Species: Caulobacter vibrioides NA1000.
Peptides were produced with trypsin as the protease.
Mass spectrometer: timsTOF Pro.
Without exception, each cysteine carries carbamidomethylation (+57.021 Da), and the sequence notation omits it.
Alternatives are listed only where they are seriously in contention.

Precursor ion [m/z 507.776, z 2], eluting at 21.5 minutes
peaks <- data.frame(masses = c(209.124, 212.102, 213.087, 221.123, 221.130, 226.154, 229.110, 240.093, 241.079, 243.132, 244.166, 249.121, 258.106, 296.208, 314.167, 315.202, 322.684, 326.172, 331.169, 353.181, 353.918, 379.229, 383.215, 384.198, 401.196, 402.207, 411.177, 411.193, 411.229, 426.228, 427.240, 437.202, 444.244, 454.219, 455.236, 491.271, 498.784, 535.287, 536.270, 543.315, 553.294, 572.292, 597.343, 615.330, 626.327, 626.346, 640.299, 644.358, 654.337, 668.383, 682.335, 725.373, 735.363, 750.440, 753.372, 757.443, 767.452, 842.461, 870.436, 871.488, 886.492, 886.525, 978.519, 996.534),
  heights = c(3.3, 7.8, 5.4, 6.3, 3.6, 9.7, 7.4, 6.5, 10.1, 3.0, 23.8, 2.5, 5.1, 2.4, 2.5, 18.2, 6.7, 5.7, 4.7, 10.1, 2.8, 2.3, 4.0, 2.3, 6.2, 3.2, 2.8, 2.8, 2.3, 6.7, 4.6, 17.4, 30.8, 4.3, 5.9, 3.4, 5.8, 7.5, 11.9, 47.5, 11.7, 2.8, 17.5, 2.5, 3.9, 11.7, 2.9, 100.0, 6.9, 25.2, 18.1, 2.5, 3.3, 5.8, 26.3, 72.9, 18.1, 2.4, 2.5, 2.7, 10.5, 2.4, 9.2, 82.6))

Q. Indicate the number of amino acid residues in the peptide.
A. 9 residues.

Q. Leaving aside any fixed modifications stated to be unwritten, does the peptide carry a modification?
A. None.

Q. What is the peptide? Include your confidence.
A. QEITVEAPK
Match probability: 0.99
Alternative assignments: none

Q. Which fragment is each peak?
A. 244.166 = y2 | 315.202 = y3 | 444.244 = y4 | 543.315 = y5 | 644.358 = y6 | 322.684 = y6²⁺ | 757.443 = y7 | 379.229 = y7²⁺ | 886.492 = y8 | 258.106 = b2 | 226.154 = y2-H2O | 426.228 = y4-H2O | 626.346 = y6-H2O | 314.167 = y6-NH3²⁺ | 241.079 = b2-NH3 | 353.181 = b3-H2O | 553.294 = b5-H2O | 682.335 = b6-H2O | 753.372 = b7-H2O | 243.132 = int(EI)
Looks chimeric with: TFVATIHAR, 2+, precursor 508.29. Ions: 249.121 = b2 | 383.215 = y3 | 597.343 = y5 | 668.383 = y6 | 767.452 = y7